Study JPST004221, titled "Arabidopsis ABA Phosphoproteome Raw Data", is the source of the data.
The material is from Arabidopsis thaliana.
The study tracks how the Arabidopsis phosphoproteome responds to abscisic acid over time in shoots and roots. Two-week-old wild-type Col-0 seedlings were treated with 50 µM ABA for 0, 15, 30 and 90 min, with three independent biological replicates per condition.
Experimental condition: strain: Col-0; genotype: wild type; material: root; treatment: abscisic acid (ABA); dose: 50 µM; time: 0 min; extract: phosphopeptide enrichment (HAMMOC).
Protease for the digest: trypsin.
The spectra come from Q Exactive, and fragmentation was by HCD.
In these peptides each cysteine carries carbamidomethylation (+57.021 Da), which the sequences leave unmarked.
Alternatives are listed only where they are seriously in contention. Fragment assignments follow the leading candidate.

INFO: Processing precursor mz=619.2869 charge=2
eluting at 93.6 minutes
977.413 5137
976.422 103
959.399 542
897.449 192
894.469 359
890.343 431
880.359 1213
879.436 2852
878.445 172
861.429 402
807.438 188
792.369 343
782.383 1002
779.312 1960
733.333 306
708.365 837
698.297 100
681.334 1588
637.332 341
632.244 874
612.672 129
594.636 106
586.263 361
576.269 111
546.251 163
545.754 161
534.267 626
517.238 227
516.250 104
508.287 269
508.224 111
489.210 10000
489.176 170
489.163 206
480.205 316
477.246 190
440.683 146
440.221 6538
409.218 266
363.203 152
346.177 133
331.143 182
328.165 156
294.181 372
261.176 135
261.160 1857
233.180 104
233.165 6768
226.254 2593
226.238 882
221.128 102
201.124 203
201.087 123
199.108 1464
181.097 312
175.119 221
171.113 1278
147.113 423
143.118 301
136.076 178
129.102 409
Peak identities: 129.102 -> y1-H2O, 147.113 -> y1, 171.113 -> int PT-CO, 181.097 -> int PT-H2O, 199.108 -> int PT, 233.165 -> a2, 261.160 -> b2, 294.181 -> y2, 328.165 -> int PTF-H2O, 346.177 -> int PTF, 363.203 -> y3-H3PO4, 440.221 -> y8-H3PO4²⁺, 440.683 -> y7²⁺, 477.246 -> y4-H3PO4, 480.205 -> y8-H2O²⁺, 489.210 -> y8²⁺, 517.238 -> int PTFGN, 534.267 -> y5-H3PO4, 545.754 -> y9²⁺, 546.251 -> y9²⁺ M+1, 632.244 -> y5, 681.334 -> y6-H3PO4, 779.312 -> y6, 782.383 -> y7-H3PO4, 879.436 -> y8-H3PO4, 880.359 -> y7, 959.399 -> y8-H2O, 977.413 -> y8
Peptide call: FLPTFGNS[Phospho]FK
Assignment confidence: near certain
Close rivals: none in contention
Formula: C57H81N12O17P
Mass error: +1.0 ppm
Bonds covered: 7 of 9
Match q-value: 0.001